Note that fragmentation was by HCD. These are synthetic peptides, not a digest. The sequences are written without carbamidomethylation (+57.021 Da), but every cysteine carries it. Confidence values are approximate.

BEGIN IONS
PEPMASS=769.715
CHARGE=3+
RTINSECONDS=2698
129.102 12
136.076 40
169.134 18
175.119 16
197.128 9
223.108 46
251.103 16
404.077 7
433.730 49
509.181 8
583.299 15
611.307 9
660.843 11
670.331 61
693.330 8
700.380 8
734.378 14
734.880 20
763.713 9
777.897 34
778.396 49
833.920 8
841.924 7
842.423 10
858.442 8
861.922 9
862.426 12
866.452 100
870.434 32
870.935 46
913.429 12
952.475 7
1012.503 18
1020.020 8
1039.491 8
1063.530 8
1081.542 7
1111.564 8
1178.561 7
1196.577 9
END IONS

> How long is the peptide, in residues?
The peptide has 21 residues.

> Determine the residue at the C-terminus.
R (arginine).

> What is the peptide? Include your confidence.
SYEEYKLVVDGGTPVSGFGFR (confidence 99%)

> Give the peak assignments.
175.119 [y(1)+] | 583.299 [y(5)+] | 670.331 [y(6)+] | 866.452 [y(8)+] | 433.730 [y(8)++] | 1081.542 [y(11)+] | 1196.577 [y(12)+] | 251.103 [b(2)+] | 913.429 [b(7)+] | 1012.503 [b(8)+] | 1111.564 [b(9)+] | 1063.530 [y(11)-H2O+] | 1178.561 [y(12)-H2O+] | 1020.020 [y(19)-H2O++] | 223.108 [a(2)+] | 763.713 [precursor-H2O+++] | 169.134 [int(PV-CO)] | 197.128 [int(PV)] | 136.076 [imm(Y)]

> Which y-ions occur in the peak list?
y1, y5, y6, y8, y11 and y12.

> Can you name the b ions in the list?
b2, b7, b8 and b9.

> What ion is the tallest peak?
The ion y(8)+ accounts for m/z 866.452: the last 8 residues (PVSGFGFR), charge 1+.

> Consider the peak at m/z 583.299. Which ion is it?
The signal at m/z 583.299 is annotated y(5)+: the last 5 residues (GFGFR), charge 1+.